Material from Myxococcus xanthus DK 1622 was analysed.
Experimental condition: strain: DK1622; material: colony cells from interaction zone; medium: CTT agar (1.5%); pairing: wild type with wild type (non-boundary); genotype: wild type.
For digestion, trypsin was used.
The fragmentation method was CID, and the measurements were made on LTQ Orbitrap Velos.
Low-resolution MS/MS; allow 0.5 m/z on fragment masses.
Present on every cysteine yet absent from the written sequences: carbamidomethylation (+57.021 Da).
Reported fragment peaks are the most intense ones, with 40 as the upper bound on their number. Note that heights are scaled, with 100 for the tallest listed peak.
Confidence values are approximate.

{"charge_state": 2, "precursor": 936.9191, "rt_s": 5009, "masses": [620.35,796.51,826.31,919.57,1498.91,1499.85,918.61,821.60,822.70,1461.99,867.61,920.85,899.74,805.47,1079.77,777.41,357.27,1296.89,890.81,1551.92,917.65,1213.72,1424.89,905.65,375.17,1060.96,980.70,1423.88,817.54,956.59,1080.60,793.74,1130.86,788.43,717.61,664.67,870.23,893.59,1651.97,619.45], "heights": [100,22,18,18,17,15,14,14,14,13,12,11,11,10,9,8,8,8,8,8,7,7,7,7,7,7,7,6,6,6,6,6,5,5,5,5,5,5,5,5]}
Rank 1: DSTAPGMTGVYNGTAQVFG
Estimated confidence: probable
Close rivals: none in contention
Modifications: none
Molecular formula: C80H121N21O29S
Share of listed intensity explained: 21%
Bonds covered: 5 of 18
Protein match: Outer membrane protein P1 (MXAN_7040, Q1CWS0)
Position in protein: 372-390
Neutral mass: 1871.824 Da
Specificity: one end was not made by the enzyme
Residues the ladder does not order: D1-A4, P5-M7, T8-V10, N12-A15, Q16-G19
Peaks accounted for: 793.74 y8 | 956.59 y9 | 1213.72 y12 | 1498.91 y15 | 375.17 b4 | 917.65 b10 | 1423.88 b15 | 357.27 b4-H2O | 899.74 b10-H2O | 1424.89 b15+i | 1499.85 y15+i